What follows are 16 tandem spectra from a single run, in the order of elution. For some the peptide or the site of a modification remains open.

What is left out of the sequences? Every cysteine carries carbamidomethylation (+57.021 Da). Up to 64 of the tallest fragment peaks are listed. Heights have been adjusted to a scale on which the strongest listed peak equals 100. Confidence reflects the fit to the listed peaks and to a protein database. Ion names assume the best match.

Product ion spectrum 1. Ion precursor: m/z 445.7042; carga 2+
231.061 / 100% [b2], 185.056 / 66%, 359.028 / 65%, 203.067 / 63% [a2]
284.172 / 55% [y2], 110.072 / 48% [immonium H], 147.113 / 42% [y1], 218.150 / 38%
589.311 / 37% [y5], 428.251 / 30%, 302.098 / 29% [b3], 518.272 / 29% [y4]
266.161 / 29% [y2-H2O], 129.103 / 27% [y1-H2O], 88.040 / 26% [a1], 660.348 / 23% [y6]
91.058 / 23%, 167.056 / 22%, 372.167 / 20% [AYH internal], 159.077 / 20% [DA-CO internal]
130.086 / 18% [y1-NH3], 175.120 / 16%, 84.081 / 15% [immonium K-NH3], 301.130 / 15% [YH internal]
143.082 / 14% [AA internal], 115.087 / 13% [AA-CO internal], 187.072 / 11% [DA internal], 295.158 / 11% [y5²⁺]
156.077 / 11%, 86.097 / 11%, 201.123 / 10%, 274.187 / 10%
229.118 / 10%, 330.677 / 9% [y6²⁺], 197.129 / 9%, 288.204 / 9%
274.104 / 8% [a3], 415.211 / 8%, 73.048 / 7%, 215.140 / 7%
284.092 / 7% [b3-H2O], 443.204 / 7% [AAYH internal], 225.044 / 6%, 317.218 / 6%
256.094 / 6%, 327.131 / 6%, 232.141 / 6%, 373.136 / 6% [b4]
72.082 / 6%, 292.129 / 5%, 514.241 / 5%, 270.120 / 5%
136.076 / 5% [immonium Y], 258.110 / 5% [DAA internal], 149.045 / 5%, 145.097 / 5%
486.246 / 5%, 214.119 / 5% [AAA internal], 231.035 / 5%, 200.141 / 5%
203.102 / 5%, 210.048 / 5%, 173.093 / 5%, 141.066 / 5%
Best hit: DDAAAYHK
Chance of being right: 0.70
Runners-up: something unlisted 0.30

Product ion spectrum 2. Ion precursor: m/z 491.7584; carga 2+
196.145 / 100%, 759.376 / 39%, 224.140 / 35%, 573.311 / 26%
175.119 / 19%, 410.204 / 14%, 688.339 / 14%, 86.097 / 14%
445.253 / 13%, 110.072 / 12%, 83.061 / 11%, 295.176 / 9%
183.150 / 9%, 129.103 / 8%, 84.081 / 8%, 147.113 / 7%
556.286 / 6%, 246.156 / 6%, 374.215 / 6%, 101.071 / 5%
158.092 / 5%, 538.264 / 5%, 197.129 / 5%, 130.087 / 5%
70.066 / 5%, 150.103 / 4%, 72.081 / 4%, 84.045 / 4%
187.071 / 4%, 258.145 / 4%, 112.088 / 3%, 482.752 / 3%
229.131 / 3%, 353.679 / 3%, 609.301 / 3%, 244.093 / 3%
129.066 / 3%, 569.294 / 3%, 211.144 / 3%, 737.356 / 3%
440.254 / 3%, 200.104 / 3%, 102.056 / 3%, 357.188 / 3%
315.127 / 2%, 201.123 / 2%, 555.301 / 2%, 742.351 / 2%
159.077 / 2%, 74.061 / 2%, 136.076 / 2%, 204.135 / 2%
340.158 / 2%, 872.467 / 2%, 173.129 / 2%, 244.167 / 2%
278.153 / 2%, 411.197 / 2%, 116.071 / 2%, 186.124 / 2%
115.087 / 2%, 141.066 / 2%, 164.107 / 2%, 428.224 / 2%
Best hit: unassigned

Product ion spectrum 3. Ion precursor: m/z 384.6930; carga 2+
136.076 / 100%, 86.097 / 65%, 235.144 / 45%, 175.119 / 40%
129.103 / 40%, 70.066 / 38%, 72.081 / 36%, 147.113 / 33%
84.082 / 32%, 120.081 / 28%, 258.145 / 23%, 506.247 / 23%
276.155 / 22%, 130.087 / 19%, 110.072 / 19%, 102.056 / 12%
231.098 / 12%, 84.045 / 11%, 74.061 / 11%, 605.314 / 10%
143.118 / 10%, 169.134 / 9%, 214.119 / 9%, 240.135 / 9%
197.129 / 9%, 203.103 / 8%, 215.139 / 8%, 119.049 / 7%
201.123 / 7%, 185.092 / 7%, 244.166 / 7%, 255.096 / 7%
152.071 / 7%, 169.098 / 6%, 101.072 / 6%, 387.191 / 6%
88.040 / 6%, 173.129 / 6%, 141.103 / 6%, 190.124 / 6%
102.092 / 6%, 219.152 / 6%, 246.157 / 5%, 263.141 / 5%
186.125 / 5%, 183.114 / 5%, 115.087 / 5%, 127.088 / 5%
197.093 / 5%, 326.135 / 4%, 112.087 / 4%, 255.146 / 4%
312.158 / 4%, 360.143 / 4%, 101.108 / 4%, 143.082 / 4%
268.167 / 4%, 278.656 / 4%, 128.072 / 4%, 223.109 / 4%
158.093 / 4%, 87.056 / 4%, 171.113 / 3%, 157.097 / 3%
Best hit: not identified

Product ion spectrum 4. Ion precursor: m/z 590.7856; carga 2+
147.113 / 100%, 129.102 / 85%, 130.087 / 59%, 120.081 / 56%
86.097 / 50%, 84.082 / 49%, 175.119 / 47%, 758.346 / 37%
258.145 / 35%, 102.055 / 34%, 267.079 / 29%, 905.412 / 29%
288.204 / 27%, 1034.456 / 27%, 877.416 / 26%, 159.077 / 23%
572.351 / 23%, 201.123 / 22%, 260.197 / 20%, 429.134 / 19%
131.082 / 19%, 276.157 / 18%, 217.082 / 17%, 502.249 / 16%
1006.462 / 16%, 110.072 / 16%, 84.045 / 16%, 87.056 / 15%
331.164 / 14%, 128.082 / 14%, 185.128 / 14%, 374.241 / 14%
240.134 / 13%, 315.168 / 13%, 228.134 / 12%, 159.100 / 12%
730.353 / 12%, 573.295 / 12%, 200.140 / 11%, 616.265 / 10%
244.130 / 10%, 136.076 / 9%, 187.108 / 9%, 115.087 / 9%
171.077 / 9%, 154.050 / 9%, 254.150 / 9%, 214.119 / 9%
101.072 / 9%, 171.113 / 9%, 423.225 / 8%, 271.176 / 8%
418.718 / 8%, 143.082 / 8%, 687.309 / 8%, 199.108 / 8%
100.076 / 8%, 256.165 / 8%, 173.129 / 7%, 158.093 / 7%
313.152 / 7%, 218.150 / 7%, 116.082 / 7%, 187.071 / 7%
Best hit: no reliable match

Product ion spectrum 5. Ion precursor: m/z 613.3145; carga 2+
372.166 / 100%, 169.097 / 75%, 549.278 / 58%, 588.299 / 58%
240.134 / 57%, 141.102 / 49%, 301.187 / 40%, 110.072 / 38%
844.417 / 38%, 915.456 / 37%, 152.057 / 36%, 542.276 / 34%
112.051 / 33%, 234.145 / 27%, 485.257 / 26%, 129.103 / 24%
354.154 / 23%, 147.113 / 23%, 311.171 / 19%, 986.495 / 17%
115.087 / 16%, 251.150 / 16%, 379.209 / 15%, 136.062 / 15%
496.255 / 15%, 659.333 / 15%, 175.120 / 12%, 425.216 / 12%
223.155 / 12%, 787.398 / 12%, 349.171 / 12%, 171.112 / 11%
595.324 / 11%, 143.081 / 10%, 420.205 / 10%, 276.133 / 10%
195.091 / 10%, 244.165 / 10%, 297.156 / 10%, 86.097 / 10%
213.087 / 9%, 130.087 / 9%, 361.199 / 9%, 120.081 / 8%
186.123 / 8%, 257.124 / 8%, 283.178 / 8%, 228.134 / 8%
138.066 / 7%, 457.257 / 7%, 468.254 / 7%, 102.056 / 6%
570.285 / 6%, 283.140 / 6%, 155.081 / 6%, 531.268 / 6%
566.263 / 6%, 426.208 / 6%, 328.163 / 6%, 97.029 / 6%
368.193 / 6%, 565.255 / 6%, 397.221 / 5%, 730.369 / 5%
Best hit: unassigned

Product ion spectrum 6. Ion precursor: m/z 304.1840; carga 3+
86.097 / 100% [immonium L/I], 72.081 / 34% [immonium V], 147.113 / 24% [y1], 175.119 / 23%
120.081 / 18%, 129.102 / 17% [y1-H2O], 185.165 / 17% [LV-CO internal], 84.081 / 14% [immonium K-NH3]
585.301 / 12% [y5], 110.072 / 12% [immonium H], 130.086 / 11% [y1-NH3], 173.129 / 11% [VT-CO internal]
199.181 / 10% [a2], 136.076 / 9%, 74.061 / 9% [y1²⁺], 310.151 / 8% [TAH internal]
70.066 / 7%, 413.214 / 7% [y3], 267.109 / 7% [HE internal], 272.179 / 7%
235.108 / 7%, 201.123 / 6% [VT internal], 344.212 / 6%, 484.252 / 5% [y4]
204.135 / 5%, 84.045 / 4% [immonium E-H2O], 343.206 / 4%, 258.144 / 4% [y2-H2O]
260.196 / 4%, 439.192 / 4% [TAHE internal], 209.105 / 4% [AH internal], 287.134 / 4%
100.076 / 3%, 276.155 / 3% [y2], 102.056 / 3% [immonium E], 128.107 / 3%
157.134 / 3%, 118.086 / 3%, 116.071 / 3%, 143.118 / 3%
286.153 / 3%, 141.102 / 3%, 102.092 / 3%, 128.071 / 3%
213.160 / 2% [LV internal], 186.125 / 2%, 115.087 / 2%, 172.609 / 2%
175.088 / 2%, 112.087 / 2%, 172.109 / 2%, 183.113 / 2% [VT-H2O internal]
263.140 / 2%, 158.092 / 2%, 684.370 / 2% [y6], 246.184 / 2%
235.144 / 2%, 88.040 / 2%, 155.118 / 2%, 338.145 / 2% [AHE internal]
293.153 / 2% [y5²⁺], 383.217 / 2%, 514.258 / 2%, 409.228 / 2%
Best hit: LLVTAHEK
Chance of being right: 0.95
Runners-up: none found
Calculated monoisotopic mass: 909.5284 Da
Bonds covered: 6 of 7
From protein: PDZ and LIM domain protein Zasp (alp-1, G5EFL5)
Taxon: Caenorhabditis elegans
Order not fixed by the main ion series: none

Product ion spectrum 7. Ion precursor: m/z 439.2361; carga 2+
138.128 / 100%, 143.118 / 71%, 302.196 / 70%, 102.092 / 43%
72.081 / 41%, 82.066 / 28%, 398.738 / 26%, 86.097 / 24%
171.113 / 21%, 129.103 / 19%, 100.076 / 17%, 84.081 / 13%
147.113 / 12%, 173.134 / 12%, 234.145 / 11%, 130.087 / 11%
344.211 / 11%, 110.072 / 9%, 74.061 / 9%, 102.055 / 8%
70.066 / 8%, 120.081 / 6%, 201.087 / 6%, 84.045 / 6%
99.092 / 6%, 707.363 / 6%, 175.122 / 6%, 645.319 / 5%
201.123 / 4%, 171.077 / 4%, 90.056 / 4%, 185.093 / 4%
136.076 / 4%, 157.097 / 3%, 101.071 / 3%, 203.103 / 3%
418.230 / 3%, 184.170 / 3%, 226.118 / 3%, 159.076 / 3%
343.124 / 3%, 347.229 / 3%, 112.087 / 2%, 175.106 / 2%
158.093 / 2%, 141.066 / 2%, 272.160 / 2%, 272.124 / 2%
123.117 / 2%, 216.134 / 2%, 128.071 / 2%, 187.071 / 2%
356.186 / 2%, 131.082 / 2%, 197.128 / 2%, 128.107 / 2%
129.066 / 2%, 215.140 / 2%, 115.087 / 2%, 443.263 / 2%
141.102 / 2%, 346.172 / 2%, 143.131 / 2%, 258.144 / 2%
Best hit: unidentified

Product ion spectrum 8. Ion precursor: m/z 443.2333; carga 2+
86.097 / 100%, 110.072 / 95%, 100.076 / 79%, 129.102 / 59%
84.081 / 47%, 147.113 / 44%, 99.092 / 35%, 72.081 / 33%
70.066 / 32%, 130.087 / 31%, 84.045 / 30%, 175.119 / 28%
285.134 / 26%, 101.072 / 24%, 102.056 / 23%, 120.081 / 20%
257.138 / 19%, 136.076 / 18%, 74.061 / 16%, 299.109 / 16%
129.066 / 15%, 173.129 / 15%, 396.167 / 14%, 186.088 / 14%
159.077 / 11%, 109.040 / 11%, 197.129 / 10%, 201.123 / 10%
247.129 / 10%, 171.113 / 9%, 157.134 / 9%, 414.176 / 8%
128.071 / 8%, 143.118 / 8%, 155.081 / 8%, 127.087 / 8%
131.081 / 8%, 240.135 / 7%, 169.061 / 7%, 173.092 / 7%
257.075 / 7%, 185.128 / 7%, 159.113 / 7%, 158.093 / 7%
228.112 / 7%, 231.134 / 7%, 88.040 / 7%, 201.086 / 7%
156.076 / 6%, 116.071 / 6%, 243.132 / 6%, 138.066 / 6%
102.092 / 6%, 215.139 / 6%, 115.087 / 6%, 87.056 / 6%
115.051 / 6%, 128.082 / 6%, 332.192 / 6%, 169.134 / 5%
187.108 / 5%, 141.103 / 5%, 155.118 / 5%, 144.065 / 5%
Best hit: unknown

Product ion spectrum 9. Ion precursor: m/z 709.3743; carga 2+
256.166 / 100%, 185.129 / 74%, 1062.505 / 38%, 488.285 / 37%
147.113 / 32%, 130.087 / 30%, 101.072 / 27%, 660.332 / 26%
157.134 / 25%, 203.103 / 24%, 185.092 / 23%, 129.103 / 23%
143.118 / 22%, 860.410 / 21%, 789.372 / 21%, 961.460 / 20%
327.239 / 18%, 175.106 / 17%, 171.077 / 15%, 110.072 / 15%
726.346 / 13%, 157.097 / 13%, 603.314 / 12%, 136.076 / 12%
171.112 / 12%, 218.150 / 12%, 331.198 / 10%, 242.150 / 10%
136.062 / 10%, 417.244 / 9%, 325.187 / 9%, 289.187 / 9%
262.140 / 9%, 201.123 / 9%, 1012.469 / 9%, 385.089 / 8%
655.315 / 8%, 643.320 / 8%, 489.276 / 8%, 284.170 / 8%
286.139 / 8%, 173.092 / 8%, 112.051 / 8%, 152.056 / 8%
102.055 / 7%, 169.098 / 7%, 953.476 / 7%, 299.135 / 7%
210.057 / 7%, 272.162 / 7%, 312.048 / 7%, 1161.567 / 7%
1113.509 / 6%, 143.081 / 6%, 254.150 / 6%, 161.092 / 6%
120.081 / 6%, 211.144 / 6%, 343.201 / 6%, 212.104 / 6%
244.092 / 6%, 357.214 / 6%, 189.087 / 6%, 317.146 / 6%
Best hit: unknown

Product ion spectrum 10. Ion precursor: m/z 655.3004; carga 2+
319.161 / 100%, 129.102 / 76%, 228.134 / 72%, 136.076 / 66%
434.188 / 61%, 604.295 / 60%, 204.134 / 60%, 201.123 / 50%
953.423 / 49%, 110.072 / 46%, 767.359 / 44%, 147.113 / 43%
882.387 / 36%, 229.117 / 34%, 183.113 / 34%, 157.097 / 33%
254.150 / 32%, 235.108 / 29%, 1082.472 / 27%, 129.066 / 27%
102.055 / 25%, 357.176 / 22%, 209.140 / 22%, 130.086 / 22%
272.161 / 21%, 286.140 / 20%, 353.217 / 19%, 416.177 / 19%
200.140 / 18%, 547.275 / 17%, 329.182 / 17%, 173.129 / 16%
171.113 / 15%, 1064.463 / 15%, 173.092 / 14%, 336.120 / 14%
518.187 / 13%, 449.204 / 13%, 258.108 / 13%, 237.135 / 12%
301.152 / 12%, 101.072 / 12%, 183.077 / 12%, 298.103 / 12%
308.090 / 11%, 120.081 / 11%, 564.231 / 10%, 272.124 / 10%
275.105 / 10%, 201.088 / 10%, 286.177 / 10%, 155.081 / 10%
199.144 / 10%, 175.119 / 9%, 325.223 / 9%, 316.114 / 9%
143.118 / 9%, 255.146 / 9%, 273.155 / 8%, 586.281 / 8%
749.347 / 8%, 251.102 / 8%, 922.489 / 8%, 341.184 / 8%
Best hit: not identified

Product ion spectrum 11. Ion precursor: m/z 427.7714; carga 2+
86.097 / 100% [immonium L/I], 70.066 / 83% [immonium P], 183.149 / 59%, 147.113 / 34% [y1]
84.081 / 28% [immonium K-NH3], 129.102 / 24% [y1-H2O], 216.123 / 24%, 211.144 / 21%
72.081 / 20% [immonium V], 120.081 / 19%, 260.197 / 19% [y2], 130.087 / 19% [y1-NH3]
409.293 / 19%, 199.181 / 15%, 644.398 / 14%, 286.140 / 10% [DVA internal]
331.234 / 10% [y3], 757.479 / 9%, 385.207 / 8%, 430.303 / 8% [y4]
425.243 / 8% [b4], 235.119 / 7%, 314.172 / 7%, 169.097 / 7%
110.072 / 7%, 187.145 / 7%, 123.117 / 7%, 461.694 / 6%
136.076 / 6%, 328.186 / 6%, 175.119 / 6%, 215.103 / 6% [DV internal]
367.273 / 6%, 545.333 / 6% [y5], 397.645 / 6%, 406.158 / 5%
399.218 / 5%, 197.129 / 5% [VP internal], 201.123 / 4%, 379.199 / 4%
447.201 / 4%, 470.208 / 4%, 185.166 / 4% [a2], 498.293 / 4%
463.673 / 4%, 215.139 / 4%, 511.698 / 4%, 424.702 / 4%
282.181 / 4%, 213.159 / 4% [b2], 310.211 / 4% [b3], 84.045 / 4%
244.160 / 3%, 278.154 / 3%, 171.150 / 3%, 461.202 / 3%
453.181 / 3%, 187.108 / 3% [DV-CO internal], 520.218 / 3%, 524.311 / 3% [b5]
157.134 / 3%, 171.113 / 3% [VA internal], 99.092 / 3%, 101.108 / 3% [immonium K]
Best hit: IVPDVALK
Chance of being right: 0.85
Runners-up: something unlisted 0.15
Calculated monoisotopic mass: 853.5273 Da
Bonds covered: 6 of 7
From protein: Glutathione-independent glyoxalase DJR-1.2 (djr-1.2, O16228)
Taxon: Caenorhabditis elegans
Order not fixed by the main ion series: I1-V2

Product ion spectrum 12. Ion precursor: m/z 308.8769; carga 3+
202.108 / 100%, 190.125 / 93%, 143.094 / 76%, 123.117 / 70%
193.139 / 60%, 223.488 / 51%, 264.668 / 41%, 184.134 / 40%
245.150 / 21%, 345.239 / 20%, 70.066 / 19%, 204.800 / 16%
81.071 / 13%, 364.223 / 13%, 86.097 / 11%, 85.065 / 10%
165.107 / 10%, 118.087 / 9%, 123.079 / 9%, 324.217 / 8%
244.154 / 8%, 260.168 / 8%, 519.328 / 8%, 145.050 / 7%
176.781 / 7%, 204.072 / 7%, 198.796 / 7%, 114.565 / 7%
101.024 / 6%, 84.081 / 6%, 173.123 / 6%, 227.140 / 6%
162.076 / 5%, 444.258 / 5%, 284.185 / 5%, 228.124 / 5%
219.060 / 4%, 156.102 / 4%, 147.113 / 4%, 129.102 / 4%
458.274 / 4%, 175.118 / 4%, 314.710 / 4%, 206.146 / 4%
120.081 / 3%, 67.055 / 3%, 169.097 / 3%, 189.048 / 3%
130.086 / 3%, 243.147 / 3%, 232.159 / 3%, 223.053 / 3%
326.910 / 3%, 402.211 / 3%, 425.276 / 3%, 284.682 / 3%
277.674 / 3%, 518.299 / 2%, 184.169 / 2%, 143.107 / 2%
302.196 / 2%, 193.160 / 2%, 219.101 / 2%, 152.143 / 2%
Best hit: no reliable match

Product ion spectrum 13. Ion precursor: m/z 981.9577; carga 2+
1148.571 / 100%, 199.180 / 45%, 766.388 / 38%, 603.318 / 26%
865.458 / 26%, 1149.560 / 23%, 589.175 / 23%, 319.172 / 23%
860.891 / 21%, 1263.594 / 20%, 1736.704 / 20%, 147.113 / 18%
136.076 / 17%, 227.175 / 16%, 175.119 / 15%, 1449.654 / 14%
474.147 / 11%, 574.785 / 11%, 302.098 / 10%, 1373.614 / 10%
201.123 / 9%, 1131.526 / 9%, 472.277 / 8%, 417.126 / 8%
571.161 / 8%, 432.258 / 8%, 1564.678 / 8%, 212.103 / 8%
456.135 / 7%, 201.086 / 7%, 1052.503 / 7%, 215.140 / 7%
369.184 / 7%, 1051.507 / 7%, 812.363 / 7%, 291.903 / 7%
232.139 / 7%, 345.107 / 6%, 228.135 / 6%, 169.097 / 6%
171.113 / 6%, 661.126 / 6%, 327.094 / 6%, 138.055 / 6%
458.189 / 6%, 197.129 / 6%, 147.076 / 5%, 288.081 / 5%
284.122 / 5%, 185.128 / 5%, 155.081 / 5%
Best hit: unassigned

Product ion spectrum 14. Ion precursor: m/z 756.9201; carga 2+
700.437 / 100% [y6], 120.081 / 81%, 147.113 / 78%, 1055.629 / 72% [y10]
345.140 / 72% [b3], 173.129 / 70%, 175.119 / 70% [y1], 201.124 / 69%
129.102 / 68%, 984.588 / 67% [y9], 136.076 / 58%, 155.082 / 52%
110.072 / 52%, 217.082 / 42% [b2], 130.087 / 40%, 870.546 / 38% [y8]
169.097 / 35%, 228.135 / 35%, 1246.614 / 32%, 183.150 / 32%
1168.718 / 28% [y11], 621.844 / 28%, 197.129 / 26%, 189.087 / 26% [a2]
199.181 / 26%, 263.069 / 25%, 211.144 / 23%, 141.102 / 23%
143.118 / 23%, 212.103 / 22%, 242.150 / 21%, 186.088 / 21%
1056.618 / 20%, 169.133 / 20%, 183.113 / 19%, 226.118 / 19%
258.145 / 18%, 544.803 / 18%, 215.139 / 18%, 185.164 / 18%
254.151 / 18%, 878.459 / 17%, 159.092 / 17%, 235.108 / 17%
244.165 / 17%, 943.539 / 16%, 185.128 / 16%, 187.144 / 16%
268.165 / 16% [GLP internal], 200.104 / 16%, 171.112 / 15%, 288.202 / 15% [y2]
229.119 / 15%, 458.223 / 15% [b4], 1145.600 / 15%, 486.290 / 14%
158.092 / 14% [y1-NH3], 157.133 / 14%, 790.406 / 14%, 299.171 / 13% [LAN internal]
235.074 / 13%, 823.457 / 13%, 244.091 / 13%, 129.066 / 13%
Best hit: SEQLANGLPTTLIR
Chance of being right: 0.90
Runners-up: none found
Calculated monoisotopic mass: 1511.8308 Da
Bonds covered: 8 of 13
From protein: CCR4-NOT transcription complex subunit let-711 (let-711, Q20937)
Taxon: Caenorhabditis elegans
Order not fixed by the main ion series: S1-E2, G7-L8, P9-L12

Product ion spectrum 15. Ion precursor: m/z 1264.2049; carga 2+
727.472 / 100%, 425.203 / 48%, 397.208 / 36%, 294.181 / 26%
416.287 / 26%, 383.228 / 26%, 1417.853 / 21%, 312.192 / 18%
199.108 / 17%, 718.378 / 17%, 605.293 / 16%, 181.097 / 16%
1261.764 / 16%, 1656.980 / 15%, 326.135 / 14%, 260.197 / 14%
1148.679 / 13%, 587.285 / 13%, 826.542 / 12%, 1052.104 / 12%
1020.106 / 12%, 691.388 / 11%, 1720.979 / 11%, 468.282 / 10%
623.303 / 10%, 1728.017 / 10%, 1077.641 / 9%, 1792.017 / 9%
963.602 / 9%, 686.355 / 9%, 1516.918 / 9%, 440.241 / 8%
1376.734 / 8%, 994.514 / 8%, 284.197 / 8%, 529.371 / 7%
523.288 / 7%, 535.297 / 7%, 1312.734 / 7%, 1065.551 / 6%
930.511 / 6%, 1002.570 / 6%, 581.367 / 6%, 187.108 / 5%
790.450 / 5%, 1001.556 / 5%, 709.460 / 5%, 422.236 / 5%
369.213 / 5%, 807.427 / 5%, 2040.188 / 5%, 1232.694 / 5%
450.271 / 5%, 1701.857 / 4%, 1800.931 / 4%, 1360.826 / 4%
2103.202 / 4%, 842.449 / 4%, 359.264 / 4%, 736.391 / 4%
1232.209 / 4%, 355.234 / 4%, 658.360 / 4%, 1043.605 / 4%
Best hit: none found

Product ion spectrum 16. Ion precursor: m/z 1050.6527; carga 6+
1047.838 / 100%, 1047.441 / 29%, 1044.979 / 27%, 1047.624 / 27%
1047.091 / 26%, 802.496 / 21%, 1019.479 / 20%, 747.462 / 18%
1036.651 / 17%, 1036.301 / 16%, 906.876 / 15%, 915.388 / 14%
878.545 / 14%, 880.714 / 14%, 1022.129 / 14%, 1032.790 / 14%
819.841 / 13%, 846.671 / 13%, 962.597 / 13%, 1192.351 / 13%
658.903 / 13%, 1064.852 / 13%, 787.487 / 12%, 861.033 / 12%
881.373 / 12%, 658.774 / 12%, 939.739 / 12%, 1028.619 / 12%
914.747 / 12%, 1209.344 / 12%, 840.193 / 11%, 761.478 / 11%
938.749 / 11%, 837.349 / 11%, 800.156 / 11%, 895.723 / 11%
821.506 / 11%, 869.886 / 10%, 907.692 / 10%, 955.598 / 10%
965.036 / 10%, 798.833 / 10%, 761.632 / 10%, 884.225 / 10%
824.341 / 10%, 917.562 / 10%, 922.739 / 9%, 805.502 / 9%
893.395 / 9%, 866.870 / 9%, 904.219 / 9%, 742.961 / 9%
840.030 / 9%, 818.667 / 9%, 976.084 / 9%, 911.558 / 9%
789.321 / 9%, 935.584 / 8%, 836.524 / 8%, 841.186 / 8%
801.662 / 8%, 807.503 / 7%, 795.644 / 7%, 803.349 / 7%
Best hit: none found

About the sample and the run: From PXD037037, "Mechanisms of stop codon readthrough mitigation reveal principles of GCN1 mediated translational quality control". Species listed for the study: Caenorhabditis elegans and Homo sapiens. Digested with trypsin. The spectra come from Q Exactive HF, and fragmentation was by HCD.